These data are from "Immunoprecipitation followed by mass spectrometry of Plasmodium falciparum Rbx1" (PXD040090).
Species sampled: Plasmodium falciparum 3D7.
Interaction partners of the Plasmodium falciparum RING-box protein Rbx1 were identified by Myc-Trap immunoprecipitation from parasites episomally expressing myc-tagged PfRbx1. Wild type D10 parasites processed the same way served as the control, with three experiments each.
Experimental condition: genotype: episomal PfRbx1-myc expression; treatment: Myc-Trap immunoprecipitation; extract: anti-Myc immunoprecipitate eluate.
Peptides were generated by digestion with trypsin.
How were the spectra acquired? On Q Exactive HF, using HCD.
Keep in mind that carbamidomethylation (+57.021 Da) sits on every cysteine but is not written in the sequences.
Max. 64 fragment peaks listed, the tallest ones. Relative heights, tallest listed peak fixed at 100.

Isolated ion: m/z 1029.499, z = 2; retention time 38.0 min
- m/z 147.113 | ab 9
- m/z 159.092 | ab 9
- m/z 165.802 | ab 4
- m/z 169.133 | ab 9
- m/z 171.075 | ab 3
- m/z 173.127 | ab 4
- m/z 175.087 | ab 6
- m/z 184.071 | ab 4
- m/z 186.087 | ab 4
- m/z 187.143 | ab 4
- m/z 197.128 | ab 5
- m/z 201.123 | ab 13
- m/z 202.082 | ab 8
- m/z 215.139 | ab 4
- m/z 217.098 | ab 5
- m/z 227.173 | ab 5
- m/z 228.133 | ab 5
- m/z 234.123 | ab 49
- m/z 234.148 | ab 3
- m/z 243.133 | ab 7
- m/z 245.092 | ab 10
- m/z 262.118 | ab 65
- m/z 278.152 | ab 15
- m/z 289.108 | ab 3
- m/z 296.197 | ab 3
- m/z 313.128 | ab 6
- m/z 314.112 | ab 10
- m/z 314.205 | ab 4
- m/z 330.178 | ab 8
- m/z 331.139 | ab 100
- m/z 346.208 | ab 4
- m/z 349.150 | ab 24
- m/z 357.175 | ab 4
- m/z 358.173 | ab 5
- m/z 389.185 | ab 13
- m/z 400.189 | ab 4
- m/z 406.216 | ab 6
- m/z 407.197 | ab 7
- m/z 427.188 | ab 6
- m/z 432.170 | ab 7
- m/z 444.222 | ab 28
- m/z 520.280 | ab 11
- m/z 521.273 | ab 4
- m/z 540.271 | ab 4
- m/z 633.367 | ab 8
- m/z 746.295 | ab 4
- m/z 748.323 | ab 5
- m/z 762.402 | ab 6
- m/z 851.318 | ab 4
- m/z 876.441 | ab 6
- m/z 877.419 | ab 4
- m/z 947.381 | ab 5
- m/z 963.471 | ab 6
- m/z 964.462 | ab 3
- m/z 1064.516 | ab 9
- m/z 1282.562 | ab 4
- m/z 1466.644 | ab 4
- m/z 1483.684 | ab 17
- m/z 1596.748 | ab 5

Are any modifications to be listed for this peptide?
No.

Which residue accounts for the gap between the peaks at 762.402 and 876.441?
The difference is 114.039, which corresponds to asparagine (N), residue mass 114.043.

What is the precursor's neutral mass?
2056.983 Da, obtained as 2 × (m/z − 1.00728).

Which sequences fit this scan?
NFSLISNSMTSNELLEMK
Posterior probability: 0.99
Not ruled out: n/a

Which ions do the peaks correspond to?
147.113 -> y1 | 173.127 -> int SL-CO | 184.071 -> int SN-H2O | 201.123 -> int SL | 202.082 -> int SN | 215.139 -> int EL-CO | 227.173 -> int LI | 234.123 -> a2 | 243.133 -> int EL | 245.092 -> b2-NH3 | 262.118 -> b2 | 278.152 -> y2 | 296.197 -> int SLI-H2O | 314.205 -> int SLI | 331.139 -> b3-H2O | 349.150 -> b3 | 357.175 -> int NEL | 389.185 -> y3-H2O | 407.197 -> y3 | 432.170 -> int TSNE | 444.222 -> b4-H2O | 520.280 -> y4 | 633.367 -> y5 | 762.402 -> y6 | 876.441 -> y7 | 963.471 -> y8 | 1064.516 -> y9 | 1466.644 -> y13-NH3 | 1483.684 -> y13 | 1596.748 -> y14

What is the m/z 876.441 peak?
The peak at m/z 876.441 comes from y7, that is, the last 7 residues (NELLEMK), charge 1+.

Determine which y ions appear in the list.
y1, y2, y3, y4, y5, y6, y7, y8, y9, y13 and y14.

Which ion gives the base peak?
The ion b3-H2O accounts for m/z 331.139: the first 3 residues (NFS), charge 1+ after loss of water.

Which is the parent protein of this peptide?
Multidrug resistance protein 1 (PF3D7_0523000, Q7K6A5), residues 504 to 521.